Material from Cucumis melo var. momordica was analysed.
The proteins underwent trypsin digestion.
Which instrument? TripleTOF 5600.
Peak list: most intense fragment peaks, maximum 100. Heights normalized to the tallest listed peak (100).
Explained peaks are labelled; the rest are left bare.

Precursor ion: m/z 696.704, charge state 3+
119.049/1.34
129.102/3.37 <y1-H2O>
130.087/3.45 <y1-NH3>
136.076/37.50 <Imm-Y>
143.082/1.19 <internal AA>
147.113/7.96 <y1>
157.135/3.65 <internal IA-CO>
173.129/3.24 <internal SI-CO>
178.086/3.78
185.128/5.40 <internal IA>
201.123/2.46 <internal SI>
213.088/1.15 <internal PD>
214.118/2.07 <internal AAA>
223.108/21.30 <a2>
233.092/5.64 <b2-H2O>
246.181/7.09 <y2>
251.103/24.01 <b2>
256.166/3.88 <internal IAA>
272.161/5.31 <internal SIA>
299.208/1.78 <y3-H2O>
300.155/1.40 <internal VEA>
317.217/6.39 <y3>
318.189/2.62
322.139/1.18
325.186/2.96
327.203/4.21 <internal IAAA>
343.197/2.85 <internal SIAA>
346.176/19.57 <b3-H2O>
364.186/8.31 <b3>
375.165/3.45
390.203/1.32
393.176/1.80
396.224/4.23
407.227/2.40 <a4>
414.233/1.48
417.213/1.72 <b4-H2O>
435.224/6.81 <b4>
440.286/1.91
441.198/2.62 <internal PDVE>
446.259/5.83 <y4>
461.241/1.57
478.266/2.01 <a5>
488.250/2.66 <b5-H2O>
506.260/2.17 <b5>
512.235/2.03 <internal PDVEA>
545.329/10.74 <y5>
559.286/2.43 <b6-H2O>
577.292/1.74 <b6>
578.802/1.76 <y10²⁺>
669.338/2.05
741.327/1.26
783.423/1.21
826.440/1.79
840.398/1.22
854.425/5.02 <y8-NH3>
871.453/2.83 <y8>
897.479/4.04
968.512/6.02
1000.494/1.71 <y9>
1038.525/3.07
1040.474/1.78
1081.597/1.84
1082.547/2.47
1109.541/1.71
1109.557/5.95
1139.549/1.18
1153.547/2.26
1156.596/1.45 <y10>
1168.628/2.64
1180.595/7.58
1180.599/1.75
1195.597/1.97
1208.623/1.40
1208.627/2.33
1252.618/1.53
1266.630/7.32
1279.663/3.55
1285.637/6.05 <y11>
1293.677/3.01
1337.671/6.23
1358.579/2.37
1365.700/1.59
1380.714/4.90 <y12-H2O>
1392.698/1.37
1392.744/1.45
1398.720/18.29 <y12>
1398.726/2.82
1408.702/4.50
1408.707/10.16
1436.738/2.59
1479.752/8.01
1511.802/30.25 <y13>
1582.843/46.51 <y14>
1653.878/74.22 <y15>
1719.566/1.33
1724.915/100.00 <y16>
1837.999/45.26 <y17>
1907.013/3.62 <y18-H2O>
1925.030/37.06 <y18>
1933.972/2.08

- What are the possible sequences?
  YSIAAAIIERENPDVEAVK (confidence 99%)